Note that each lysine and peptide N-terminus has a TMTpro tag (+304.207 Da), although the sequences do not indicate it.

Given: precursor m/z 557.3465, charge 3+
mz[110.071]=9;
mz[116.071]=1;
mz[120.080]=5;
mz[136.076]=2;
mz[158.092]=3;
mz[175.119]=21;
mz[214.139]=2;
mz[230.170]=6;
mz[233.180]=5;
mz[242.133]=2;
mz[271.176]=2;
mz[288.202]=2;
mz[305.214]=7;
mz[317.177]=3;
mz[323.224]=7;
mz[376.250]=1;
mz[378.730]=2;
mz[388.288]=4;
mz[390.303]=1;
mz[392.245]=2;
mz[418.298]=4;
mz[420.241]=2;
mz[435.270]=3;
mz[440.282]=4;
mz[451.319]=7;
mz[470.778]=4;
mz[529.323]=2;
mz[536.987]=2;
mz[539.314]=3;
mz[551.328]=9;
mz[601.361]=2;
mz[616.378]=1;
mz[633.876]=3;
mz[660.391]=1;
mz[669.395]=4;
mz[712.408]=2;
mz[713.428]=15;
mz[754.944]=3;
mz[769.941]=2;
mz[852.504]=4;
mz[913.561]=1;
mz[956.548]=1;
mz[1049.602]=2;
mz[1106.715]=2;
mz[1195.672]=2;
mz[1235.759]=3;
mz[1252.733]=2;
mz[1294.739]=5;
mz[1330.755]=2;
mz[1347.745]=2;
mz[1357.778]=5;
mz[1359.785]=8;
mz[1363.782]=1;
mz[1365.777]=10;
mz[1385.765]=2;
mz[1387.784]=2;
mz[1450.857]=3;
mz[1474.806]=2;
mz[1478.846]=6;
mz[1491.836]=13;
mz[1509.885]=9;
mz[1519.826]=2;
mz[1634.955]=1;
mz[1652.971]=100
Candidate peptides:
1) LKQQELFR [0.85]
2) LKQQEFLR [0.05]
Two adjacent residues could be the other way round.
Mods: only the fixed ones | Theoretical neutral mass: 1669.0172 Da | Mass error: +0.3 ppm | Share of listed intensity explained: 15% | Backbone bonds with an ion: 4 of 7 | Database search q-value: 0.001 | From protein: Transcriptional coactivator YAP1 (Yap1, P46938) | Protein positions: 305-312 | Protein's organism: Mus musculus | Precursor neutral mass: 1669.018 Da | Order not fixed by the main ion series: K2-Q4, L6-F7
Annotated peaks (first sequence): 175.12 y1, 305.21 cleaved tag, 120.08 F immonium, 418.30 b1, 435.27 y3, 1235.76 b5, 158.09 y1-NH3, 1106.72 b4, 1252.73 y7, 390.30 a1

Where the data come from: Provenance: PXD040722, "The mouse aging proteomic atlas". The sample derives from Mus musculus. Sample conditions: strain: C57BL/6J; genotype: wild type; mixed in run: ages 6, 15, 24 and 30 months. Proteolysis: trypsin. Tandem mass spectra were obtained on Orbitrap Fusion Lumos.